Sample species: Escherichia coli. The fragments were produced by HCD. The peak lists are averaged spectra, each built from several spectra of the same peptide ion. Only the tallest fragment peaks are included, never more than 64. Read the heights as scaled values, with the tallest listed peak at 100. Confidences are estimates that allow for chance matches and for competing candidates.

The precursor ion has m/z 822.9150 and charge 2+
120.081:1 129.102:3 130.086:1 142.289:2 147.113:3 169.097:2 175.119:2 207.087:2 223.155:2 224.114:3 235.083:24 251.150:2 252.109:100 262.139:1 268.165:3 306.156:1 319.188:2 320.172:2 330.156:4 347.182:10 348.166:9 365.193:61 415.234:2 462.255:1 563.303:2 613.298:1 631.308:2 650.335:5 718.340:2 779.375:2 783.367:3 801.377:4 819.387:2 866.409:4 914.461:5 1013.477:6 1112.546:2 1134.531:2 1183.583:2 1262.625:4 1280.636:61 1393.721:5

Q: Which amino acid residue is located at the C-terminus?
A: That is lysine (K).

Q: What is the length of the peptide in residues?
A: 15 residues in total.

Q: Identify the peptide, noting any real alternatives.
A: NHIPAVFSESTISDK
Reliability: 99%
Other candidates: none close

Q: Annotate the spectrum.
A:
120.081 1 imm(F)
129.102 3 y1-H2O
130.086 1 y1-NH3
142.289 2 none
147.113 3 y1
169.097 2 internal-PA
175.119 2 none
207.087 2 none
223.155 2 internal-HI-CO
224.114 3 a2
235.083 24 b2-NH3
251.150 2 internal-HI
252.109 100 b2
262.139 1 y2
268.165 3 internal-PAV
306.156 1 none
319.188 2 none
320.172 2 none
330.156 4 none
347.182 10 b3-H2O
348.166 9 b3-NH3
365.193 61 b3
415.234 2 internal-PAVF
462.255 1 none
563.303 2 y5
613.298 1 none
631.308 2 internal-PAVFSE
650.335 5 y6
718.340 2 none
779.375 2 y7
783.367 3 none
801.377 4 none
819.387 2 none
866.409 4 y8
914.461 5 none
1013.477 6 y9
1112.546 2 y10
1134.531 2 none
1183.583 2 b11
1262.625 4 y12-H2O
1280.636 61 y12
1393.721 5 y13

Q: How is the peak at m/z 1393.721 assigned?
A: The peak at m/z 1393.721 belongs to y13, i.e. the last 13 residues (IPAVFSESTISDK), charge 1+.

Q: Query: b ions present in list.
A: b2, b3 and b11.